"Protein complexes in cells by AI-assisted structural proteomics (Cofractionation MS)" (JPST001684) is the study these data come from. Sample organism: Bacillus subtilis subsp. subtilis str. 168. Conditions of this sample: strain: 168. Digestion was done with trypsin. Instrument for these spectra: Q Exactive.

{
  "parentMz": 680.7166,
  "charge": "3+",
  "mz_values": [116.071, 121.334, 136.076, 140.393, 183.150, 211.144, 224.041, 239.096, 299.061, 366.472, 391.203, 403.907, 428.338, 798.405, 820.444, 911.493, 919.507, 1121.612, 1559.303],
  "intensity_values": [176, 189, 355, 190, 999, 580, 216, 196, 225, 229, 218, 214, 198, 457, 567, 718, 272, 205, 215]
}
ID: EGVQRDILPIVEGSTVVTK
Chance of being right: 60%
Neutral mass: 2039.128 Da
Matched peaks: y_8 at 820.444 | y_9 at 919.507 | b_7 at 798.405 | b_8 at 911.493 | b_10 at 1121.612 | y_2-NH3(2+) at 116.071 | b_7-NH3(2+) at 391.203 | internal LP-CO at 183.150 | internal LP at 211.144